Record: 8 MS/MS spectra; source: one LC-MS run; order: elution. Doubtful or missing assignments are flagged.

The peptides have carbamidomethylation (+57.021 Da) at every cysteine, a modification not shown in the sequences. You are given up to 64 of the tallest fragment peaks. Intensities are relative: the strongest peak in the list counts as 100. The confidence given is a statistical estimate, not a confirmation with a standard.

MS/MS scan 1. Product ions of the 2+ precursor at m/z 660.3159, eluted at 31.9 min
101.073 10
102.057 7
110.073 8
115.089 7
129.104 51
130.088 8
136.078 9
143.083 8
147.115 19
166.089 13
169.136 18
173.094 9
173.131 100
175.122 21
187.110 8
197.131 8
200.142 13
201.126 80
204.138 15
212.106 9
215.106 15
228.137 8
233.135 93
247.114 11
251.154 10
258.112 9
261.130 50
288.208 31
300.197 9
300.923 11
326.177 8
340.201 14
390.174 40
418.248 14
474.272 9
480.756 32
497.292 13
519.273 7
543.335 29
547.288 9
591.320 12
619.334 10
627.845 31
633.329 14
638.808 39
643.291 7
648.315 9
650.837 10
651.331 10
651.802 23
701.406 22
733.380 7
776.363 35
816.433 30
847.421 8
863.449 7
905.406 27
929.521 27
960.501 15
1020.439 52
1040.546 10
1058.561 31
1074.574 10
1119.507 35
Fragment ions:
* 175.122 = y1
* 418.248 = y4
* 547.288 = y5
* 776.363 = y7
* 905.406 = y8
* 1020.439 = y9
* 1119.507 = y10
* 201.126 = b2
* 300.197 = b3
* 173.131 = a2
* 651.802 = parent-NH3++
* 102.057 = imm(E)
Candidates: {"SIVDENN[Deamidated]EGSVR": "60%", "SIVDEN[Deamidated]NEGSVR": "35%"}
Neutral mass: 1318.617 Da

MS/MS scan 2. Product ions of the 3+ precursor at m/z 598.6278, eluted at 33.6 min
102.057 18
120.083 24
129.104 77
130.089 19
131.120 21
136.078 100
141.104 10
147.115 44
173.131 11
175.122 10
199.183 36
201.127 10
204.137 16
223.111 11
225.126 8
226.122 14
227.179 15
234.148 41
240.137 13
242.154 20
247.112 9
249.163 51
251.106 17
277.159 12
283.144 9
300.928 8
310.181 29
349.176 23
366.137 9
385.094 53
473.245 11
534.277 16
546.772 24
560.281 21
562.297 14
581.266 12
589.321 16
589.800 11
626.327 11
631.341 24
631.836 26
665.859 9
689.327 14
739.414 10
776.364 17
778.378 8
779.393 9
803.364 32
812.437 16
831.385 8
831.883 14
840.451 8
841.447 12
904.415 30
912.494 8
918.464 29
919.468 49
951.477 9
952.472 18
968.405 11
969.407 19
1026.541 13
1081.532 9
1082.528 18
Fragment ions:
* 147.115 = y1
* 310.181 = y2
* 473.245 = y3
* 560.281 = y4
* 689.327 = y5
* 803.364 = y6
* 904.415 = y7
* 776.364 = y12++
* 242.154 = b2
* 129.104 = y1-H2O
* 130.089 = y1-NH3
* 831.385 = y13-H2O++
* 831.883 = y13-NH3++
* 225.126 = b2-NH3
* 102.057 = imm(E)
* 120.083 = imm(F)
* 136.078 = imm(Y)
Candidates: {"LQKEFNETNESYYK picked at isotope +1": "99%"}
Protein's organism: Carnobacterium divergens | Neutral mass: 1792.862 Da (M+1 peak) | Residues whose order the peaks leave open: L1-Q2, K3-E7

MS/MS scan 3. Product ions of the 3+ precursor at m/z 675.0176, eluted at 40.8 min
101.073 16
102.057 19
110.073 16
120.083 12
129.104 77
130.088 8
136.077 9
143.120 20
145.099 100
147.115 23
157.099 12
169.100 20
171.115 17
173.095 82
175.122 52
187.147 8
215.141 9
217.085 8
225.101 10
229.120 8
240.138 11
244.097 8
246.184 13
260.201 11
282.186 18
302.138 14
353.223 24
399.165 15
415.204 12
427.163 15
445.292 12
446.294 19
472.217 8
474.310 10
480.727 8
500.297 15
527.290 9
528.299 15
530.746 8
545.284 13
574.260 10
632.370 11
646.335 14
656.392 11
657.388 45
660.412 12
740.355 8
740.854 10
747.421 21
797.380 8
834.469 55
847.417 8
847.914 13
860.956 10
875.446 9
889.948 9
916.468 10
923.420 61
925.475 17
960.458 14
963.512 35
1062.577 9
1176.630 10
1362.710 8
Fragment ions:
* 147.115 = y1
* 246.184 = y2
* 834.469 = y8
* 963.512 = y9
* 1062.577 = y10
* 1176.630 = y11
* 1362.710 = y12
* 860.956 = y15++
* 925.475 = y16++
* 173.095 = b2
* 302.138 = b3
* 960.458 = b8
* 480.727 = b8++
* 129.104 = y1-H2O
* 130.088 = y1-NH3
* 916.468 = y16-H2O++
* 472.217 = b8-NH3++
* 145.099 = a2
* 528.299 = internal-KWNV
* 102.057 = imm(E)
Candidates: {"TAETEKWNVESSSVEVVK picked at isotope +1": "99%"}
Protein's organism: Carnobacterium divergens | Neutral mass: 2022.031 Da (M+1 peak) | Residues whose order the peaks leave open: T1-A2, T4-K6, S11-V16

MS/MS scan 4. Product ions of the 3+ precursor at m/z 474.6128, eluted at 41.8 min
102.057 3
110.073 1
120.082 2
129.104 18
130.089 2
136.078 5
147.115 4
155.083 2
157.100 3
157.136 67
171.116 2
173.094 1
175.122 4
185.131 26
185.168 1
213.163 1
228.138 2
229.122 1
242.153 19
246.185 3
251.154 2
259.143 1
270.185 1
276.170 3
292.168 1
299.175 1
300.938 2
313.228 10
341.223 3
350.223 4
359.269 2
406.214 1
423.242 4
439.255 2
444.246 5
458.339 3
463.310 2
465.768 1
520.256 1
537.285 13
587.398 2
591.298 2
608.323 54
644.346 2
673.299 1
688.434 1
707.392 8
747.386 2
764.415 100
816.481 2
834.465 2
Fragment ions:
* 147.115 = y1
* 246.185 = y2
* 359.269 = y3
* 458.339 = y4
* 688.434 = y6
* 816.481 = y8
* 129.104 = y1-H2O
* 130.089 = y1-NH3
* 644.346 = b6-H2O
* 102.057 = a1
* 173.094 = a2
* 136.078 = imm(Y)
Candidates: {"EAYKLGATEVIVK picked at isotope +1": "90%"}
Neutral mass: 1420.817 Da (M+1 peak) | Residues whose order the peaks leave open: E1-L5, G6-A7, T8-E9

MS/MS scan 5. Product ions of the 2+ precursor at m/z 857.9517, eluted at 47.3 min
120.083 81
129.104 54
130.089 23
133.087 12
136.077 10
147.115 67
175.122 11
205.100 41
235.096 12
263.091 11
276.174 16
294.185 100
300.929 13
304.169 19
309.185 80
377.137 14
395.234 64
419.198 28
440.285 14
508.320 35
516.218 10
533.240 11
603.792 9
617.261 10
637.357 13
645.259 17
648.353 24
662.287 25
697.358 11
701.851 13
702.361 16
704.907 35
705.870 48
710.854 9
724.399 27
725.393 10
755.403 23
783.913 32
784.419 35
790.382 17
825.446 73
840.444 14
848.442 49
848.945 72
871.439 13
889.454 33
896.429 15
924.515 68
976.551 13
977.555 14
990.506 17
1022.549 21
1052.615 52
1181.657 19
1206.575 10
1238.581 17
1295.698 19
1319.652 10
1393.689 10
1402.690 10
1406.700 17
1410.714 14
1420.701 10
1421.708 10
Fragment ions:
* 147.115 = y1
* 294.185 = y2
* 395.234 = y3
* 508.320 = y4
* 637.357 = y5
* 724.399 = y6
* 825.446 = y7
* 924.515 = y8
* 1052.615 = y9
* 1181.657 = y10
* 1295.698 = y11
* 648.353 = y11++
* 1410.714 = y12
* 705.870 = y12++
* 755.403 = y13++
* 783.913 = y14++
* 205.100 = b2
* 304.169 = b3
* 419.198 = b4
* 533.240 = b5
* 662.287 = b6
* 790.382 = b7
* 889.454 = b8
* 990.506 = b9
* 1206.575 = b11
* 603.792 = b11++
* 1319.652 = b12
* 1420.701 = b13
* 710.854 = b13++
* 129.104 = y1-H2O
* 130.089 = y1-NH3
* 1393.689 = y12-NH3
* 697.358 = y12-NH3++
* 516.218 = b5-NH3
* 645.259 = b6-NH3
* 871.439 = b8-H2O
* 1402.690 = b13-H2O
* 701.851 = b13-H2O++
* 276.174 = a3
* 848.442 = parent-H2O++
* 848.945 = parent-NH3++
* 120.083 = imm(F)
* 784.419 = y14++ isotope
* 1421.708 = b13 isotope
Candidates: {"FGVDNEKVTSELTFK picked at isotope +1": "99%"}
Protein's organism: Carnobacterium divergens | Neutral mass: 1713.889 Da (M+1 peak) | Residues whose order the peaks leave open: none

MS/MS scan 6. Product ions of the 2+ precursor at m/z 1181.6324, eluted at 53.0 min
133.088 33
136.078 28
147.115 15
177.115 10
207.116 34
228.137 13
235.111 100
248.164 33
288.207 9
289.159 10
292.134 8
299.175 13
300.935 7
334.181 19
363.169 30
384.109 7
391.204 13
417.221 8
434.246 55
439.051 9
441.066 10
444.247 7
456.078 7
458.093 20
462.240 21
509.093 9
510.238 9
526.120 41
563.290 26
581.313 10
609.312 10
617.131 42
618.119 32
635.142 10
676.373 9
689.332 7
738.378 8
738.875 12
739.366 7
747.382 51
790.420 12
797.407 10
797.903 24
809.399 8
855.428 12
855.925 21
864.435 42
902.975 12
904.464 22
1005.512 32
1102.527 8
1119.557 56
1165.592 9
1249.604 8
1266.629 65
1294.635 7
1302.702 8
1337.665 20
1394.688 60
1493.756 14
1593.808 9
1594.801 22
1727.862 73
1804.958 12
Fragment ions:
* 809.399 = y6
* 904.464 = y7-H2O
* 1294.635 = y10-H2O
* 136.078 = imm(Y)
Candidates: {"ILTGTAPLPGQFN[Deamidated]QITQNYQR picked at isotope +1": "10%", "ILTGTAPLPGQ[Deamidated]FNQITQNYQR picked at isotope +1": "5%", "ILTGTAPLPGQFNQ[Deamidated]ITQNYQR picked at isotope +1": "5%"}
Neutral mass: 2361.250 Da (M+1 peak)

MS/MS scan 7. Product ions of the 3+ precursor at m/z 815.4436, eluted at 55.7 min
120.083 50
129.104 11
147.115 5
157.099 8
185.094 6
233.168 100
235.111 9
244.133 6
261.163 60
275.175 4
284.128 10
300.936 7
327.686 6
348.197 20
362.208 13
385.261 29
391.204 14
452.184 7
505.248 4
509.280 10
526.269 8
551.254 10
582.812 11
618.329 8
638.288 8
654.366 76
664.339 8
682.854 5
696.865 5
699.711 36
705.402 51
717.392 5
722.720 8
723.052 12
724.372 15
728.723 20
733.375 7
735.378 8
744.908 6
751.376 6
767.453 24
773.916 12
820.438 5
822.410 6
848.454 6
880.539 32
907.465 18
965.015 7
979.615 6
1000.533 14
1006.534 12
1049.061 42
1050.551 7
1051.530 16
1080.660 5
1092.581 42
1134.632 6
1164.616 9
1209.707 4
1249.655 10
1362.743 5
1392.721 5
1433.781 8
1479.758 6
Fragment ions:
* 147.115 = y1
* 275.175 = y2
* 362.208 = y3
* 509.280 = y4
* 705.402 = y6
* 820.438 = y7
* 907.465 = y8
* 1006.534 = y9
* 1134.632 = y10
* 1249.655 = y11
* 1362.743 = y12
* 1433.781 = y13
* 717.392 = y13++
* 965.015 = y18++
* 1000.533 = y19++
* 1049.061 = y20++
* 699.711 = y20+++
* 1092.581 = y21++
* 728.723 = y21+++
* 261.163 = b2
* 348.197 = b3
* 129.104 = y1-H2O
* 233.168 = a2
* 157.099 = internal-SP-CO
* 185.094 = internal-SP
* 235.111 = internal-FS
* 244.133 = internal-DK
* 452.184 = internal-PAN[Ammonia-loss]GE
* 551.254 = internal-PAN[Ammonia-loss]GEV
* 120.083 = imm(F)
Candidates: {"LFSPAN[Ammonia-loss]GEVIAIDKVSDPVFSQK": "70%"}
Neutral mass: 2443.309 Da

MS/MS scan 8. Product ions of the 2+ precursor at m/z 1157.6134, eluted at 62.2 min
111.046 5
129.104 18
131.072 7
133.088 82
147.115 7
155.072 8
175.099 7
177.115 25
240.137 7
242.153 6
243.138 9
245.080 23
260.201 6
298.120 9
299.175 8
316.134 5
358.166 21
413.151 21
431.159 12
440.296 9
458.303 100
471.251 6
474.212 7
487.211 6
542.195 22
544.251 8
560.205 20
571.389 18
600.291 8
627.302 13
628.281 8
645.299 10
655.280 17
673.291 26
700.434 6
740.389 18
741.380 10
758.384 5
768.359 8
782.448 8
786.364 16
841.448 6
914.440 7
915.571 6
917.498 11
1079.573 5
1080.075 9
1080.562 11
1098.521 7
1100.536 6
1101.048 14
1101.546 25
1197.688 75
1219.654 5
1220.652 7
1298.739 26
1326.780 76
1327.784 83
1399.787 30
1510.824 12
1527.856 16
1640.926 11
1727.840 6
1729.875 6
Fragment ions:
* 147.115 = y1
* 260.201 = y2
* 458.303 = y4
* 571.389 = y5
* 700.434 = y6
* 1197.688 = y11
* 1298.739 = y12
* 1399.787 = y13
* 1527.856 = y14
* 1640.926 = y15
* 316.134 = b2
* 431.159 = b3
* 560.205 = b4
* 673.291 = b5
* 914.440 = b7
* 129.104 = y1-H2O
* 440.296 = y4-H2O
* 1510.824 = y14-NH3
* 298.120 = b2-H2O
* 413.151 = b3-H2O
* 542.195 = b4-H2O
* 655.280 = b5-H2O
* 768.359 = b6-H2O
* 1098.521 = b9-H2O
* 645.299 = a5
* 242.153 = internal-LQ
* 243.138 = internal-EL
* 245.080 = internal-DE
* 358.166 = internal-DEL
* 471.251 = internal-DELL
* 544.251 = internal-WDEL
* 627.302 = internal-PGETLE
Candidates: {"EWDELLQTTPGETLEIPTLK picked at isotope +1": "99%"}
Neutral mass: 2313.212 Da (M+1 peak) | Residues whose order the peaks leave open: E1-W2, P10-L14, P17-T18

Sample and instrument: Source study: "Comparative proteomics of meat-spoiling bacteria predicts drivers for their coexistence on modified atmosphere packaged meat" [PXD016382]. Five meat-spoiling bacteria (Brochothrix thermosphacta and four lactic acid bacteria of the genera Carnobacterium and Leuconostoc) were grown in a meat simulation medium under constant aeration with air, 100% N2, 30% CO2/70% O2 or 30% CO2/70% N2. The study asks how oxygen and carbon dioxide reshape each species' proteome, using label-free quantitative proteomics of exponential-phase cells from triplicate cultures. Conditions of this sample: material: bacterial cells; medium: meat simulation medium; time: exponential growth phase. The sample was digested using trypsin. Mass spectrometer: Q Exactive HF-X. Fragmentation method: HCD.